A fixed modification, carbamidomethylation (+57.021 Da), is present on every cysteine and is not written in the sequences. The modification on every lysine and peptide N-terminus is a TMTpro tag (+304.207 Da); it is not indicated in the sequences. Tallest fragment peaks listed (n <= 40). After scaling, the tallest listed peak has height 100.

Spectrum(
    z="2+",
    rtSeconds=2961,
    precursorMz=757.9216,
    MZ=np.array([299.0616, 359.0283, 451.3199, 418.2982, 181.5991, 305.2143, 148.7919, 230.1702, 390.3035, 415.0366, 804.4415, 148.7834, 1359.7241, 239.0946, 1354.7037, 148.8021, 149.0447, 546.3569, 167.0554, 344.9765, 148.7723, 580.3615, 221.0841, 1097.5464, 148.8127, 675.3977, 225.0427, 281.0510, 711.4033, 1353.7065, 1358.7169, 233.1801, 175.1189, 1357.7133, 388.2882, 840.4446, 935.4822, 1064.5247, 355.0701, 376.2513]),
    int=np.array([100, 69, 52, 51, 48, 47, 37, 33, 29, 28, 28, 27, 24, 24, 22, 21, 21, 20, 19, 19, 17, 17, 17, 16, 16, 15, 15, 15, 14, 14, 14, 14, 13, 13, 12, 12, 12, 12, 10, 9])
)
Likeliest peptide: IQEEMEK (99%)
Mods: only the fixed ones | Monoisotopic mass: 1513.8307 Da | Precursor mass error: -1.4 ppm | Share of listed intensity explained: 33% | Observed mass: 1513.829 Da
Fragment annotation: {"y1": 451.3199, "b1": 418.2982, "tag ion": 305.2143, "a1": 390.3035, "b4": 804.4415, "b2": 546.3569, "y2": 580.3615, "y6": 1097.5464, "b3": 675.3977, "y3": 711.4033, "y4": 840.4446, "b5": 935.4822, "b6": 1064.5247}

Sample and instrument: Sample organism: Mus musculus. A TMTpro 16-plex reference sample built from liver proteomes of eight genetically divergent mouse strains serves as a standard to measure reporter-ion interference, using peptides carrying strain-specific missense variants. The same mixed standard was injected in triplicate with three acquisition methods (high-resolution MS2, SPS-MS3, real-time-search MS3), each with and without FAIMS ion mobility. The sample: material: liver; mixed channels: liver from 8 mouse strains (129S1/SvImJ, A/J, C57BL/6J, CAST/EiJ, NOD/ShiLtJ, NZO/HlLtJ, PWK/PhJ, WSB/EiJ). Enzymatic digestion was performed using trypsin. Precursors were fragmented using HCD; instrument: Orbitrap Eclipse.